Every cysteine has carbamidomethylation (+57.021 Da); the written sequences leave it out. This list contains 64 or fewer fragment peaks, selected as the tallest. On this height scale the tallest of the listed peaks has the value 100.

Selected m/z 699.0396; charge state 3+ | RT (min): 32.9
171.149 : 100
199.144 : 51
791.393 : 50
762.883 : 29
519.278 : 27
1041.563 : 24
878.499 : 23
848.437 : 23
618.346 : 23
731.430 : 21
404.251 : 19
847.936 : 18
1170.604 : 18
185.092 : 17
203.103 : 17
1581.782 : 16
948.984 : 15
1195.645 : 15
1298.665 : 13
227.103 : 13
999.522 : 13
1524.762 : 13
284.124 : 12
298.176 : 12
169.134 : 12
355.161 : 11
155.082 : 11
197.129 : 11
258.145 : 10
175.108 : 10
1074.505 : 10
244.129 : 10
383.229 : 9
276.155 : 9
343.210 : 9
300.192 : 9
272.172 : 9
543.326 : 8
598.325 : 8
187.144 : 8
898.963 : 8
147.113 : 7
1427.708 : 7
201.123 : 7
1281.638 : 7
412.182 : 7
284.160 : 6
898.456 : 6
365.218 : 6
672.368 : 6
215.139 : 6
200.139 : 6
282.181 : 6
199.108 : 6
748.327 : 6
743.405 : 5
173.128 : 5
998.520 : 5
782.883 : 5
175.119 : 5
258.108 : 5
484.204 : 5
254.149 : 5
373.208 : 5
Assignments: 147.113 -> y1 +K; 276.155 -> y2 +E; 404.251 -> y3 +K; 519.278 -> y4 +D; 618.346 -> y5 +V; 731.430 -> y6 +L; 878.499 -> y7 +F; 1041.563 -> y8 +Y; 1170.604 -> y9 +E; 1298.665 -> y10 +Q; 1427.708 -> y11 +E; 1524.762 -> y12 +P; 762.883 -> y12^2; 1581.782 -> y13 +G; 791.393 -> y13^2; 847.936 -> y14^2 +L; 898.456 -> y15^2 +T; 948.984 -> y16^2 +T; 998.520 -> y17^2 +V; 199.144 -> b2 +VV; 300.192 -> b3 +T; 258.145 -> y2-H2O; 1281.638 -> y10-NH3; 782.883 -> y13-NH3^2; 282.181 -> b3-H2O; 383.229 -> b4-H2O; 171.149 -> a2; 155.082 -> internal-GP; 173.128 -> internal-VT-CO; 175.108 -> internal-TT-CO; 185.092 -> internal-TT-H2O; 187.144 -> internal-TL-CO; 197.129 -> internal-TL-H2O; 199.108 -> internal-PE-CO; 201.123 -> internal-VT; 203.103 -> internal-TT; 215.139 -> internal-TL; 227.103 -> internal-PE; 244.129 -> internal-DK; 258.108 -> internal-EQ; 284.124 -> internal-GPE; 355.161 -> internal-PEQ; 373.208 -> internal-TTLG; 412.182 -> internal-GPEQ; 484.204 -> internal-PEQE; 848.437 -> y14^2 13C; 898.963 -> y15^2 13C
Candidate sequences: {"VVTTLGPEQEYFLVDKEK": "99%"}
Elemental formula: C96H151N21O31
Share of listed intensity explained: 84%
Bonds covered: 17 of 17
Protein: Glutamine synthetase type III-like protein (Cthe_1539, A3DFN7)
Protein positions: 191-208
Protein's organism: Acetivibrio thermocellus
Precursor neutral mass: 2094.097 Da

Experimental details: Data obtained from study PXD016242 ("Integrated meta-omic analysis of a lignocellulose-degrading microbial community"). Recorded for this sample: organism: SEM1b microbial consortium (Ruminiclostridium thermocellum, Coprothermobacter proteolyticus, Methanothermobacter thermautotrophicus and others); material: cells from culture; medium: spruce cellulose medium; time: 38 h. Proteolysis: trypsin. Mass spectrometer: Q Exactive. Fragmentation method: HCD.